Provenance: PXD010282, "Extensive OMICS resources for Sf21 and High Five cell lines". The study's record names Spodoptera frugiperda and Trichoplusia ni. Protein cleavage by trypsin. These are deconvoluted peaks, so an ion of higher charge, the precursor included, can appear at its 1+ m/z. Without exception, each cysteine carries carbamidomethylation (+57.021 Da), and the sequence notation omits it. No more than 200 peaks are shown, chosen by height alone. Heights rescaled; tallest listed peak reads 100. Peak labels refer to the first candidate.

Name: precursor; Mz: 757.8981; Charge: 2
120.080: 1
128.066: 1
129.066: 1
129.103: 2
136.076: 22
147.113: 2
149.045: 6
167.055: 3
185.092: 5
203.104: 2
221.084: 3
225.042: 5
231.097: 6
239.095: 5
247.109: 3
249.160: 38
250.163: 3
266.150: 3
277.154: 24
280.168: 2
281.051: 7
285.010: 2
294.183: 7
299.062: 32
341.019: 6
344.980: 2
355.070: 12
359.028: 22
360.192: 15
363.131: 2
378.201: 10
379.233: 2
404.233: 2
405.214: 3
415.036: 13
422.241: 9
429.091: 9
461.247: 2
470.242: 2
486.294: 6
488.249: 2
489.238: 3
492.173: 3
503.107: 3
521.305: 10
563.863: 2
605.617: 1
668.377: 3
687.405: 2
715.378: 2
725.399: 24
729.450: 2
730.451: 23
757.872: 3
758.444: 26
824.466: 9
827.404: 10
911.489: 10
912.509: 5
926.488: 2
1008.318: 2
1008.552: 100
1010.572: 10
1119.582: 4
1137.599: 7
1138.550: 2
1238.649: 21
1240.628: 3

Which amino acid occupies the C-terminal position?
Lysine, K.

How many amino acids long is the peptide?
Its length is 13 residues.

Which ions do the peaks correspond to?
120.080 -> Imm-F | 129.103 -> y1-H2O | 136.076 -> Imm-Y | 147.113 -> y1 | 185.092 -> PS internal | 203.104 -> TE-CO internal | 231.097 -> TE internal | 249.160 -> a2 | 250.163 -> a2 M+1 | 277.154 -> b2 | 294.183 -> y2 | 360.192 -> b3-H2O | 378.201 -> b3 | 404.233 -> y3-H2O | 405.214 -> y3-NH3 | 422.241 -> y3 | 488.249 -> PSVGF internal | 489.238 -> b4-H2O | 521.305 -> y4 | 668.377 -> y5 | 725.399 -> y6 | 824.466 -> y7 | 911.489 -> y8 | 1008.552 -> y9 | 1119.582 -> y10-H2O | 1137.599 -> y10 | 1238.649 -> y11

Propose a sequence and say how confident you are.
LYTEPSVGFVQFK
Estimated probability: 99%

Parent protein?
Uncharacterized protein LOC113496989 (LOC113496989, A0A7E5VV68, Trichoplusia ni), residues 110 to 122.